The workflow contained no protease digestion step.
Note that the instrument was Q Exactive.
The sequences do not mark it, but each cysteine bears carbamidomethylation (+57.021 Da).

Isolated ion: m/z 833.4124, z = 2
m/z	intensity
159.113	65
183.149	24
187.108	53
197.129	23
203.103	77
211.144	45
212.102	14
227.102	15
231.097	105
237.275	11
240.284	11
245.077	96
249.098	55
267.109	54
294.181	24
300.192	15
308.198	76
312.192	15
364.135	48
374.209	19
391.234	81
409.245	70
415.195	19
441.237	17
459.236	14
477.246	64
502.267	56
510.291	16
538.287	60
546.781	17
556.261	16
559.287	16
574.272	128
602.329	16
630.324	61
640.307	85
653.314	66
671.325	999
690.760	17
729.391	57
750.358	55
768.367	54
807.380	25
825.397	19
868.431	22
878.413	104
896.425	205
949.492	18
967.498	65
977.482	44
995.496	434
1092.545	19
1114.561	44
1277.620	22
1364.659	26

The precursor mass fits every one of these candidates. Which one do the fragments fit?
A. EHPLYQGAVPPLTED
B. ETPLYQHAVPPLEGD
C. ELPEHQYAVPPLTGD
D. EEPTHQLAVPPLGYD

Final answer: A, EHPLYQGAVPPLTED.

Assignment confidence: firm, 99%
Marked peaks: 183.149 [internal-PL-CO]; 197.129 [internal-VP]; 203.103 [internal-TE-CO]; 211.144 [internal-PL]; 231.097 [internal-TE]; 245.077 [y2-H2O]; 249.098 [b2-H2O]; 267.109 [b2]; 294.181 [internal-VPP]; 308.198 [internal-PPL]; 312.192 [internal-PLT]; 364.135 [y3]; 374.209 [internal-PLY]; 409.245 [internal-PPLT]; 441.237 [internal-PLTE]; 459.236 [b4-H2O]; 477.246 [b4]; 502.267 [internal-PLYQ]; 538.287 [internal-PPLTE]; 546.781 [b10^2]; 556.261 [y5-H2O]; 559.287 [internal-PLYQG]; 574.272 [y5]; 630.324 [internal-PLYQGA]; 640.307 [b5]; 653.314 [y6-H2O]; 671.325 [y6]; 750.358 [b6-H2O]; 768.367 [b6]; 807.380 [b7-H2O]; 825.397 [b7]; 868.431 [a8]; 878.413 [b8-H2O]; 896.425 [b8]; 967.498 [a9]; 977.482 [b9-H2O]; 995.496 [b9]; 1092.545 [b10]